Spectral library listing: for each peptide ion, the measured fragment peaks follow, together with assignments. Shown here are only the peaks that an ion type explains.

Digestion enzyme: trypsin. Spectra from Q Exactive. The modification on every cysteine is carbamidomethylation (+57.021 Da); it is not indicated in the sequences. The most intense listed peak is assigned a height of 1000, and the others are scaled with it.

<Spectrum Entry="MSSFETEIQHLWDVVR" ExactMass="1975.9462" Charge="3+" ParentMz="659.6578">
<mz>104.05 110.07 120.08 175.12 191.09 207.11 219.08 231.10 235.11 373.26 488.29 674.36 698.37 787.45 924.50 1052.55</mz>
<intensity>726 389 1000 434 546 592 141 131 244 459 167 443 189 281 666 217</intensity>
<ann>"imm. M" "imm. H" "imm. F" "y1" "a2" "int. SF-CO" "b2" "int. ET" "int. SF" "y3" "y4" "y5" "y11^2" "y6" "y7" "y8"</ann>
</Spectrum>
Match confidence: secure, 99%

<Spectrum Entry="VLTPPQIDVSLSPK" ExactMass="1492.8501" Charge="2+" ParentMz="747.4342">
<mz>129.10 147.11 171.11 181.10 185.17 199.11 213.16 215.14 226.12 226.16 244.17 314.21 323.17 331.20 339.20 436.26 454.23 531.31 533.79 551.28 553.30 630.38 650.35 745.41 858.49 969.53 986.55 1065.59 1083.61 1162.65 1180.66 1263.70 1281.71</mz>
<intensity>28 23 40 19 95 19 104 17 36 18 114 21 23 31 11 25 22 49 15 63 13 45 35 66 98 16 74 14 519 78 1000 34 54</intensity>
<ann>"y1-H2O" "y1" "int. TP-CO" "int. TP-H2O" "a2" "int. TP" "b2" "int. LT" "int. PQ" "y2-H2O" "y2" "b3" "int. PPQ" "y3" "int. PQI" "int. PPQI" "int. PQID" "y5" "y10-NH3^2" "int. PPQID" "int. PQIDV" "y6" "int. PPQIDV" "y7" "y8" "y9-NH3" "y9" "y10-H2O" "y10" "y11-H2O" "y11" "y12-H2O" "y12"</ann>
</Spectrum>
Match confidence: secure, 99%

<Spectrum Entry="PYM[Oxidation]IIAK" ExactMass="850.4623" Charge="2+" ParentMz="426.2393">
<mz>129.10 130.09 136.08 147.11 199.18 200.14 201.12 218.15 227.18 233.13 261.12 311.11 331.24 344.16 374.21 394.24 408.16 424.19 444.32 457.25 493.25 521.24 527.36 537.28 591.35 690.42 754.41</mz>
<intensity>691 538 454 574 43 119 35 593 43 1000 552 609 356 170 130 98 991 360 160 27 80 283 248 35 109 409 159</intensity>
<ann>"y1-H2O" "y1-NH3" "imm. Y" "y1" "int. II-CO" "y2-H2O" "y2-NH3" "y2" "int. II" "a2" "b2" "int. YM[Oxidation]" "y3" "b3-CH4SO" "int. M[Oxidation]II" "prec-CH4SO^2" "b3" "int. YM[Oxidation]I" "y4" "b4-CH4SO" "a4" "b4" "y5-CH4SO" "int. YM[Oxidation]II" "y5" "y6-CH4SO" "y6"</ann>
</Spectrum>
Match confidence: secure, 99%

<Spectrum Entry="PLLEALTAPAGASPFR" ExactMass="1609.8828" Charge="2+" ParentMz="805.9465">
<mz>120.08 175.12 183.15 211.14 314.17 324.23 453.27 524.31 802.41 873.45 974.50 1158.62</mz>
<intensity>251 180 645 1000 141 278 140 148 727 278 332 277</intensity>
<ann>"imm. F" "y1" "a2" "b2" "int. LEA" "b3" "b4" "b5" "y8" "y9" "y10" "y12"</ann>
</Spectrum>
Match confidence: secure, 99%